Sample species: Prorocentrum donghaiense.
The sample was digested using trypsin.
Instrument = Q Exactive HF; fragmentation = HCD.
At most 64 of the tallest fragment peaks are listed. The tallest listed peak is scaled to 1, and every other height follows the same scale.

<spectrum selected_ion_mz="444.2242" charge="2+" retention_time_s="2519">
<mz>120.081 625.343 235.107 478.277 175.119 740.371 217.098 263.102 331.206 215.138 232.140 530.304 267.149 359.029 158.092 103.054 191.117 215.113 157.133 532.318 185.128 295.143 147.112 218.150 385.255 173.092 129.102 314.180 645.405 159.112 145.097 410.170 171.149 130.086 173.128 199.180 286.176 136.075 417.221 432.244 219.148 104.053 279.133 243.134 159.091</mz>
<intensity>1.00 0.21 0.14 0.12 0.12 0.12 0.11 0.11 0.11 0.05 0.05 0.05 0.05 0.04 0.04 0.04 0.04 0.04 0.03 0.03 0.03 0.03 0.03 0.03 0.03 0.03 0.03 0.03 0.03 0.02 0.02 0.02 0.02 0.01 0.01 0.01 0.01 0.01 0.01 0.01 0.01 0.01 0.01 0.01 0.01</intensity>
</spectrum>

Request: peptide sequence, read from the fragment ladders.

A precursor at m/z 444.2242 with charge 2+ means a neutral mass of 886.434 Da.

The y-ion series, read from the C-terminus, with a start of 19.018 (water plus a proton):
y1 175.119: +156.101 = R
y2 232.140: +57.021 = G
y3 331.206: +99.066 = V
y4 478.277: +147.071 = F
y5 625.343: +147.066 = F
y6 740.371: +115.028 = D
Subtract the last y ion from the whole peptide (MH+): 147.07 = F

b ladder, starting at 1.007 for a proton, read from the N-terminus:
b2 263.102: +262.095 = a mass that would fit D + F, or M + M
b3 410.170: +147.068 = F

The peptide comes out as FDFFVGR, calculated mass 886.434 Da.

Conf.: 99%
Annotation: Imm-F at 120.081, y5+ at 625.343, a2+ at 235.107, y4+ at 478.277, y1+ at 175.119, y6+ at 740.371, b2+ at 263.102, y3+ at 331.206, y2+ at 232.140, internal-FF-CO at 267.149, y1-NH3+ at 158.092, y2-NH3+ at 215.113, internal-FF at 295.143, y3-NH3+ at 314.180, b3+ at 410.170